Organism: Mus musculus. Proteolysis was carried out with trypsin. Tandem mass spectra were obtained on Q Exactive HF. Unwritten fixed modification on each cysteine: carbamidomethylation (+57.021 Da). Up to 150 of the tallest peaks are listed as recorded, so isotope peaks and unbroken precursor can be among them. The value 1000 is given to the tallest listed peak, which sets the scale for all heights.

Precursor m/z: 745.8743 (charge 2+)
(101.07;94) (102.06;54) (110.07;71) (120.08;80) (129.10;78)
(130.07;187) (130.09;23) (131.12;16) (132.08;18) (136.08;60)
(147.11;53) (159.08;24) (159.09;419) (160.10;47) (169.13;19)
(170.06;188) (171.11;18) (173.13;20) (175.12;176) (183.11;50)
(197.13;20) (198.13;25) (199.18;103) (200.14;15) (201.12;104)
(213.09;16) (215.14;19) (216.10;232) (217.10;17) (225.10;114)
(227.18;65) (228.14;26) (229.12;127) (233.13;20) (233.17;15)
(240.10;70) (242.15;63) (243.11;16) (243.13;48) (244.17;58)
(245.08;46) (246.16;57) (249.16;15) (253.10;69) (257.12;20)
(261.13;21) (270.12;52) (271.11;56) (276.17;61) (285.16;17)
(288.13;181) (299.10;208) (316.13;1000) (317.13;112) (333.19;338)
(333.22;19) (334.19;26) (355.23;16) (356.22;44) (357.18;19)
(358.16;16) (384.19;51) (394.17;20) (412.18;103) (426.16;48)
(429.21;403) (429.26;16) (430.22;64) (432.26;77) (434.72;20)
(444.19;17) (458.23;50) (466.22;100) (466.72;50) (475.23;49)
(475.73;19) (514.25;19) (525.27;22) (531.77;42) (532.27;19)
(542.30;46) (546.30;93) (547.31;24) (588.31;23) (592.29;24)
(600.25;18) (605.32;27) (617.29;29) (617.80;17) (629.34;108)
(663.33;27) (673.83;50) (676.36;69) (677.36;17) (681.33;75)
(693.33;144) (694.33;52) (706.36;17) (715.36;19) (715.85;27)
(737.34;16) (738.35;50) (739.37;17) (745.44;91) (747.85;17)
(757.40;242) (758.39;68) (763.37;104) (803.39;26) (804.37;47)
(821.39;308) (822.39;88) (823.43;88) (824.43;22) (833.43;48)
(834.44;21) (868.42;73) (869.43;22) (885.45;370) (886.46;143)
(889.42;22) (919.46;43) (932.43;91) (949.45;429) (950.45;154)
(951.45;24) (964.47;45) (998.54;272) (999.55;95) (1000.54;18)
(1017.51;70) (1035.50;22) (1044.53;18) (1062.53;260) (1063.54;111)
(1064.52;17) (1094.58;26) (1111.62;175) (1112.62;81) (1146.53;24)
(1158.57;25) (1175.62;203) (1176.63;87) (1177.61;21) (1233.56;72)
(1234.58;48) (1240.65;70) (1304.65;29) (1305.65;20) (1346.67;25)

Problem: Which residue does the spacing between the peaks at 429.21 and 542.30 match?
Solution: A residue mass of 113.08, that of leucine or isoleucine (L/I), matches the observed gap of 113.09.

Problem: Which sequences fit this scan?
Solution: WELLQQM(ox)NVGTR
Probability correct: 0.90

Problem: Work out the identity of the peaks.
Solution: 101.07 imm. Q, 102.06 imm. E, 159.08 int. GT, 159.09 imm. W, 160.10 imm. W+i, 175.12 y1, 199.18 int. LL-28, 215.14 int. EL-28, 227.18 int. LL, 242.15 int. LQ, 243.13 int. EL, 257.12 int. QQ, 276.17 y2, 288.13 a2, 316.13 b2, 317.13 b2+i, 333.19 y3, 334.19 y3+i, 355.23 int. LLQ, 356.22 int. ELL, 429.21 b3, 430.22 b3+i, 432.26 y4, 466.22 y8-18^2, 466.72 y8-18^2+i, 475.23 y8^2, 475.73 y8^2+i, 531.77 y9^2, 532.27 y9^2+i, 542.30 b4, 546.30 y5, 547.31 y5+i, 588.31 y10^2, 629.34 y6-64, 693.33 y6, 757.40 y7-64, 803.39 y7-18, 804.37 y7-17, 821.39 y7, 822.39 y7+i, 885.45 y8-64, 886.46 y8-64+i, 949.45 y8, 950.45 y8+i, 951.45 y8+2i, 998.54 y9-64, 999.55 y9-64+i, 1044.53 y9-18, 1062.53 y9, 1063.54 y9+i, 1111.62 y10-64, 1112.62 y10-64+i, 1158.57 b9, 1175.62 y10, 1176.63 y10+i, 1304.65 y11, 1305.65 y11+i
Probably mixed in: LDETGNLM(ox)ISEGHFASETIR/3 at m/z 746.02, with 229.12 b2, 676.36 y6, 823.43 y7, 1017.51 y9, 1346.67 y12